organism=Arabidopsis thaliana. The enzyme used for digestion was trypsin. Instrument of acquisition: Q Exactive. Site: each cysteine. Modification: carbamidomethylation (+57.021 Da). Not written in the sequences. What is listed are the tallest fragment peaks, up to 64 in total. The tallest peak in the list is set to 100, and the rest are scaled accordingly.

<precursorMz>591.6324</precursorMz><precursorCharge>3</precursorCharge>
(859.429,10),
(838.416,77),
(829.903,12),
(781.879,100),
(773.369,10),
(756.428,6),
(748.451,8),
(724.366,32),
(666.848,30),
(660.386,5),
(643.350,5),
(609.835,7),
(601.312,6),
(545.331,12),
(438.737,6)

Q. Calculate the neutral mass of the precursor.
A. Result 1771.875 Da; calc: (m/z − 1.00728) × 3.

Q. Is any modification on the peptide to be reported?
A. No.

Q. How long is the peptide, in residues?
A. Length: 15 residues.

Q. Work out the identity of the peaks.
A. 438.737 [y7^2+], 601.312 [y10-17^2+], 609.835 [y10^2+], 643.350 [y5-17], 660.386 [y5], 666.848 [y11^2+], 724.366 [y12^2+], 773.369 [y13-17^2+], 781.879 [y13^2+], 829.903 [y14-17^2+], 838.416 [y14^2+], 859.429 [y7-17]

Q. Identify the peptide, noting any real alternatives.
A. PLDDNQTITDDTRIR
Estimated probability: 0.99

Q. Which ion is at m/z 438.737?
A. The signal at m/z 438.737 corresponds to y7^2+, namely the last 7 residues (TDDTRIR), charge 2+.

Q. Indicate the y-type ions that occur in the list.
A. y5, y7, y10, y11, y12, y13 and y14.